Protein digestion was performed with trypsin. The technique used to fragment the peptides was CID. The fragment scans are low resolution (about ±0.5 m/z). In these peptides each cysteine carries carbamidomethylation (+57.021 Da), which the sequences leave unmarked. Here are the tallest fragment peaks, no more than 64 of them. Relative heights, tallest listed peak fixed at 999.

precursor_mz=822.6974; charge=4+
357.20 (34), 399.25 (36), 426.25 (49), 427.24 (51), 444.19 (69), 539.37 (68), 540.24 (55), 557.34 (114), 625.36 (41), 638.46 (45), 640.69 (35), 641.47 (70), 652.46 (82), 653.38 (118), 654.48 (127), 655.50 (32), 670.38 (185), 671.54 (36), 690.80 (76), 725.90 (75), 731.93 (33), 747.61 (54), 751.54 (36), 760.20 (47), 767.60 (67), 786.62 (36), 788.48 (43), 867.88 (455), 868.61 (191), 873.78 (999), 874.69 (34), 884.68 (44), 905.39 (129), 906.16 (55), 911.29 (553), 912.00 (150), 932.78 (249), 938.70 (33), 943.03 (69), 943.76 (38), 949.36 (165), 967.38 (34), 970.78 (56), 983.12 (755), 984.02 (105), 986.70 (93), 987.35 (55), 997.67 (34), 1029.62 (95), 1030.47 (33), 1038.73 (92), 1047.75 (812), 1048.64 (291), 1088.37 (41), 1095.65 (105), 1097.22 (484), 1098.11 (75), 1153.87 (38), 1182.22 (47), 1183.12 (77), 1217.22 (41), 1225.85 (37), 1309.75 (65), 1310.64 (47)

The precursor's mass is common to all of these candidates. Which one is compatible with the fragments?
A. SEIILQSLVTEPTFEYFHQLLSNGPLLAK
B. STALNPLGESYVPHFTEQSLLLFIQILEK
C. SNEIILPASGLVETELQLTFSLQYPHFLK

Best fit: C
For the b and y ions, the match counts are 11 for A, 5 for B and 26 for C.

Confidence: 99%
Labelled peaks: 641.47 -> y5, 867.88 -> y14++, 983.12 -> y16++, 1047.75 -> y17++, 1097.22 -> y18++, 1153.87 -> y19++, 1182.22 -> y20++, 1225.85 -> y21++, 1309.75 -> y23++, 873.78 -> y23+++, 911.29 -> y24+++, 986.70 -> y26+++, 1029.62 -> y27+++, 444.19 -> b4, 557.34 -> b5, 670.38 -> b6, 767.60 -> b7, 1095.65 -> b11, 1038.73 -> y17-H2O++, 905.39 -> y24-H2O+++, 426.25 -> b4-H2O, 427.24 -> b4-NH3, 539.37 -> b5-H2O, 652.46 -> b6-H2O, 653.38 -> b6-NH3, 932.78 -> y15++ or y7, 671.54 -> b6 iso1